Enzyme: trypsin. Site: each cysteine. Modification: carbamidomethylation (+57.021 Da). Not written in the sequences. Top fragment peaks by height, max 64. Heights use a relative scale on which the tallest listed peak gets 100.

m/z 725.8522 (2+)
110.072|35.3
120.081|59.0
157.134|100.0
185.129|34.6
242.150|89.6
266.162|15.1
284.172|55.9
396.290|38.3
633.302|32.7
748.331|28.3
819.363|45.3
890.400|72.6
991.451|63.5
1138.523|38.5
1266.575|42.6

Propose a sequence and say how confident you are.
AIGAFTAADSFDHK, near certain, 99%

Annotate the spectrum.
immonium H 110.072, immonium F 120.081, a2 157.134, b2 185.129, b3 242.150, y2-H2O 266.162, y2 284.172, y5 633.302, y6 748.331, y7 819.363, y8 890.400, y9 991.451, y10 1138.523, y12 1266.575

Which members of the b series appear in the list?
b2 and b3.

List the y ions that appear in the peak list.
y2, y5, y6, y7, y8, y9, y10 and y12.

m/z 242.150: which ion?
The m/z 242.150 peak is b3, meaning the first 3 residues (AIG), charge 1+.

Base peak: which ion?
Ion: a2. m/z: 157.134. Corresponds to the first 2 residues (AI), charge 1+, minus CO.